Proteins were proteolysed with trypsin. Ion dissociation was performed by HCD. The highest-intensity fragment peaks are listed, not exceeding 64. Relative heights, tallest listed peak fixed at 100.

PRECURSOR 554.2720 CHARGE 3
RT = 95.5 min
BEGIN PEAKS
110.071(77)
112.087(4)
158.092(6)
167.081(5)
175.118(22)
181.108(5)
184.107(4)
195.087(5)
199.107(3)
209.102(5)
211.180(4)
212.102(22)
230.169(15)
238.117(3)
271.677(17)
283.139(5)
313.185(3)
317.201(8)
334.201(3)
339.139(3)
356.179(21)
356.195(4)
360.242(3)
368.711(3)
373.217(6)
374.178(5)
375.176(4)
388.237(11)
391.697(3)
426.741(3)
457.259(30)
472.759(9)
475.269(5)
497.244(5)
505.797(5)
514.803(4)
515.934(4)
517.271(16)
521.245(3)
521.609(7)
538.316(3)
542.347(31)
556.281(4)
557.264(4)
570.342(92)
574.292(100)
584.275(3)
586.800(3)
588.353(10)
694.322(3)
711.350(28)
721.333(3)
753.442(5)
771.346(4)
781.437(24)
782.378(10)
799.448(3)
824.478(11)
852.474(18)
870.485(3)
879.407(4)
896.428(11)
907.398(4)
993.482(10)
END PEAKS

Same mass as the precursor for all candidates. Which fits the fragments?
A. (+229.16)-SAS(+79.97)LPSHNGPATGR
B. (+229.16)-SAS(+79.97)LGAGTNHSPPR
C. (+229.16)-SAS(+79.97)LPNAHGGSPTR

It's C: (+229.16)-SAS(+79.97)LPNAHGGSPTR. Matching b and y ions: 6 for A, 5 for B and 13 for C.

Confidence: very high
Identified fragments: 175.12 [y1 +R] | 373.22 [y3 +PT] | 517.27 [y5 +GS] | 574.29 [y6 +G] | 711.35 [y7 +H] | 356.18 [y7^2] | 391.70 [y8^2 +A] | 896.43 [y9 +N] | 993.48 [y10 +P] | 497.24 [y10^2] | 317.20 [b1 +(+229.16)-S] | 388.24 [b2 +A] | 879.41 [b6] | 158.09 [y1-NH3] | 356.20 [y3-NH3] | 556.28 [y6-H2O] | 557.26 [y6-NH3] | 694.32 [y7-NH3] | 457.26 [b3-H3PO4] | 570.34 [b4-H3PO4] | 781.44 [b6-H3PO4] | 852.47 [b7-H3PO4] | 360.24 [a2] | 521.61 [prec-H3PO4^3] | 181.11 [AH-CO internal] | 184.11 [PN-CO internal] | 195.09 [HG internal] | 199.11 [PT internal] | 209.10 [AH internal] | 212.10 [PN internal] | 283.14 [PNA internal] | 339.14 [HGGS internal] | 110.07 [H immonium] | 112.09 [R-NH3 immonium] | 230.17 [intact tag]